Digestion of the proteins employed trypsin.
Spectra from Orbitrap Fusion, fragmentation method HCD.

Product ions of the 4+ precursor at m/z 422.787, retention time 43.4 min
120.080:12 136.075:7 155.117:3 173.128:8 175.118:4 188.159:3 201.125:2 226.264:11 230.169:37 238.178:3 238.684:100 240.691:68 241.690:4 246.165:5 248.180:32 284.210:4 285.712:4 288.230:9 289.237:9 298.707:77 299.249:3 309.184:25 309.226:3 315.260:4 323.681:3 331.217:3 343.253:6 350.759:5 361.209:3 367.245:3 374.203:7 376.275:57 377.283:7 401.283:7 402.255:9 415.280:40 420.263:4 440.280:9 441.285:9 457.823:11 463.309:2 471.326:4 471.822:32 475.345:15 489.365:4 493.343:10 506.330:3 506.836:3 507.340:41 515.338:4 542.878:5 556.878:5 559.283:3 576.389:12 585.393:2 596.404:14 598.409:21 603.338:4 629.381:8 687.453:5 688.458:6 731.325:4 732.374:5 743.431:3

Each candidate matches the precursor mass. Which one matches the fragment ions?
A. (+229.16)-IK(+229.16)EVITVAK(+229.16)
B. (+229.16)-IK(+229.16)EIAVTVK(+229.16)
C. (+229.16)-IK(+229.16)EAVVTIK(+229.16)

B
Count the b and y ions that match: 4 for A, 10 for B and 5 for C.

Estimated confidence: high, 99%
Fragment assignments:
230.169	tag ion
238.178	y2++
315.260	a1
343.253	b1
350.759	b2++
376.275	y1
415.280	b3++
463.309	b4-NH3++
471.822	b4++
475.345	y2
507.340	b5++
556.878	b6++
576.389	y3